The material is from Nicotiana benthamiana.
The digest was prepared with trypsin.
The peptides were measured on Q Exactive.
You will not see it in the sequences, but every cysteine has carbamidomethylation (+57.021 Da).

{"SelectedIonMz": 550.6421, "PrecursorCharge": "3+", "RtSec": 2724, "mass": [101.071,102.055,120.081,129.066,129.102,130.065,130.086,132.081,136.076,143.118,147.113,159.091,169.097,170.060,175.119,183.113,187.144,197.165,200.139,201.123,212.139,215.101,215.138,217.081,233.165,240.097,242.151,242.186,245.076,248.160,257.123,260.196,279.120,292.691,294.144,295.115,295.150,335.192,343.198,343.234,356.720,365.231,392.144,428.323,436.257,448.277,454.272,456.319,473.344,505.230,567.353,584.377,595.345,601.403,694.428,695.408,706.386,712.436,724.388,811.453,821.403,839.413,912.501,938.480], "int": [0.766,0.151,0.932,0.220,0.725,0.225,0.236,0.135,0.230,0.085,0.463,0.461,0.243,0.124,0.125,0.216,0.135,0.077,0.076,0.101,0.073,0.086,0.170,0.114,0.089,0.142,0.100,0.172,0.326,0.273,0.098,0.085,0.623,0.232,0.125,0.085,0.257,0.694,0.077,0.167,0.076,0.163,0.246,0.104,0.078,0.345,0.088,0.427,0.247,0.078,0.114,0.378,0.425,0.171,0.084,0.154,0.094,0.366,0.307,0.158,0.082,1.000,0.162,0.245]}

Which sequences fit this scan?
KLTLQQVDEFLSTK, 99%

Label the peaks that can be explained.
[(101.071, "imm. Q"), (102.055, "imm. E"), (120.081, "imm. F"), (129.102, "y1-H2O"), (130.086, "y1-NH3"), (147.113, "y1"), (183.113, "internal-LS-H2O"), (187.144, "internal-LT-CO"), (201.123, "internal-LS"), (215.101, "internal-VD"), (215.138, "internal-LT"), (217.081, "internal-DE-CO"), (242.151, "internal-LQ"), (242.186, "b2"), (245.076, "internal-DE"), (248.160, "y2"), (257.123, "internal-QQ"), (292.691, "b5(2+)"), (335.192, "y3"), (343.198, "internal-TLQ"), (343.234, "b3"), (356.720, "b6(2+)"), (392.144, "internal-DEF"), (428.323, "a4"), (448.277, "y4"), (456.319, "b4"), (505.230, "internal-DEFL"), (567.353, "b5-NH3"), (584.377, "b5"), (595.345, "y5"), (694.428, "b6-H2O"), (695.408, "b6-NH3"), (712.436, "b6"), (724.388, "y6"), (821.403, "y7-H2O"), (839.413, "y7"), (938.480, "y8")]

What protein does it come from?
Rhodanese-like domain-containing protein 4, chloroplastic (LOC104213794, A0A1U7V9G6, Nicotiana sylvestris), residues 320 to 333 (shared; other genes: 1).

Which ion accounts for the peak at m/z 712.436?
That peak, m/z 712.436, is b6: the first 6 residues (KLTLQQ), charge 1+.

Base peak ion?
m/z 839.413: y7, the last 7 residues (DEFLSTK), charge 1+.